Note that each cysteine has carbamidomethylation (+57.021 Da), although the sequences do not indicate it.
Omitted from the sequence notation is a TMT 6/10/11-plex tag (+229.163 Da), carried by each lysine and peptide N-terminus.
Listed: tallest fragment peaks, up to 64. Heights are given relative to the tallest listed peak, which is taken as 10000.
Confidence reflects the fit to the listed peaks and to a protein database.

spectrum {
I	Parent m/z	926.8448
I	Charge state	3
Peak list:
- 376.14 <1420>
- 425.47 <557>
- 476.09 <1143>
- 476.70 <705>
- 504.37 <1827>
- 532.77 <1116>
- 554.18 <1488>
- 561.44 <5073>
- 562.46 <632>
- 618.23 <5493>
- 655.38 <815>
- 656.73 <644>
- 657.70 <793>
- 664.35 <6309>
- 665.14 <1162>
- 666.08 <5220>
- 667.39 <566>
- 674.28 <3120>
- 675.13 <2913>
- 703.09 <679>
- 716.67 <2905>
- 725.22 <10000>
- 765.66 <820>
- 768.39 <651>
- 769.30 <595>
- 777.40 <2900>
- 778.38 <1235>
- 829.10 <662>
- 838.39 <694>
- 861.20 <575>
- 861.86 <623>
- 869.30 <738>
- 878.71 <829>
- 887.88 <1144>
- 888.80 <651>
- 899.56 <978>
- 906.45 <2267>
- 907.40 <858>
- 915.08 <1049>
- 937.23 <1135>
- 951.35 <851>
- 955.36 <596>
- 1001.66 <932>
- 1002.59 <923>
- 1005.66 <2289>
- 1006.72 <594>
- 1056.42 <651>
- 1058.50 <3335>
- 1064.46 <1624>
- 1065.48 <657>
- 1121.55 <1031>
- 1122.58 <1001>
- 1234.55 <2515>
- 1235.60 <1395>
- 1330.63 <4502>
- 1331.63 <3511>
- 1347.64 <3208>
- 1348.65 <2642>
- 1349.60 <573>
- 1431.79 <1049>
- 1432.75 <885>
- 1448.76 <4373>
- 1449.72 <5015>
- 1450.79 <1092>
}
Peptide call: EM(ox)AFNLLGLLTPEVVELCQK, 99%
Monoisotopic mass: 2777.5113 Da; Mass error: +0.5 ppm; Bonds covered: 13 of 19; Residues the ladder does not order: E1-N5, P12-V14
Peak annotations: 376.14 [y1] | 504.37 [y2] | 532.77 [b7^2] | 561.44 [b8^2] | 664.35 [y3] | 674.28 [b10^2] | 716.67 [y10^2] | 725.22 [b11^2] | 777.40 [y4] | 778.38 [y4 M+1] | 829.10 [b13-H2O^2] | 838.39 [b5] | 878.71 [b14-H2O^2] | 887.88 [b14^2] | 906.45 [y5] | 907.40 [y5 M+1] | 937.23 [b15^2] | 951.35 [b6] | 1001.66 [b16^2] | 1005.66 [y6] | 1006.72 [y6 M+1] | 1058.50 [b17^2] | 1064.46 [b7] | 1065.48 [b7 M+1] | 1121.55 [b8] | 1234.55 [b9] | 1235.60 [b9 M+1] | 1330.63 [y9] | 1331.63 [y9 M+1] | 1347.64 [b10] | 1348.65 [b10 M+1] | 1431.79 [y10] | 1432.75 [y10 M+1] | 1448.76 [b11]

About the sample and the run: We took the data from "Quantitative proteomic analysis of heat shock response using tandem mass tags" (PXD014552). The sample analysed here came from Saccharomyces cerevisiae. Experimental condition: run type: fraction series; method: TMT 2-plex, multinotch SPS-MS3, Orbitrap Fusion; fraction: super-fraction 3. Fragments were measured at unit resolution, so match them within 0.5 m/z.